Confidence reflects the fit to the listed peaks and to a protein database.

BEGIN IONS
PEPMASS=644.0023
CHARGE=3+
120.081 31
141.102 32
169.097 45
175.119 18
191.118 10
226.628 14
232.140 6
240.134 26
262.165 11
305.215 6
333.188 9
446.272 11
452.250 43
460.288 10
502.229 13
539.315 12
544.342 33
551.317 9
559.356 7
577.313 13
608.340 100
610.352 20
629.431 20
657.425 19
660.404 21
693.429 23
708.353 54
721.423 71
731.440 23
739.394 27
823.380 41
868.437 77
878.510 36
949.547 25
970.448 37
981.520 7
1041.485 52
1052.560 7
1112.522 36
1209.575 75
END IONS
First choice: [TMTpro]-M[Oxidation]VGIPAAFDMMLTGR
Confidence: 99%
Modified residues: a TMTpro tag on the N-terminus and oxidation on M1; Theoretical neutral mass: 1928.9847 Da; Mass error: +0.2 ppm; Explained intensity: 71%; Bonds covered: 14 of 14; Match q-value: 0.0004; From protein: Trifunctional enzyme subunit alpha, mitochondrial (HADHA, A0A9F2NGY9); Position in protein: 197-211; Precursor neutral mass: 1928.985 Da; Stretches of unproven order: none
Annotated peaks: y1 = 175.12, y2 = 232.14, y3 = 333.19, y4 = 446.27, y5 = 577.31, y6 = 708.35, y7 = 823.38, y8 = 970.45, y9 = 1041.49, y10 = 1112.52, y11 = 1209.58, b1 = 452.25, b2 = 551.32, b3 = 608.34, b4 = 721.42, b3-CH4SO = 544.34, b4-CH4SO = 657.43, a4 = 693.43, int. PA-CO = 141.10, int. PA = 169.10, int. PAA = 240.13, int. PAAFD = 502.23, immonium F = 120.08, tag ion = 305.22

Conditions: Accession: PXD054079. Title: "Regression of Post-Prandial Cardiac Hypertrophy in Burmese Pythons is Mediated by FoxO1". Taxonomy: Python bivittatus. Conditions of this sample: material: heart ventricle tissue; mixed: pooled feeding timepoints (TMT multiplex). The digesting enzyme was trypsin. Measurements were performed with Q Exactive HF-X as the instrument. The peak lists were processed by MaxQuant, which moves fragments of known charge to their 1+ m/z.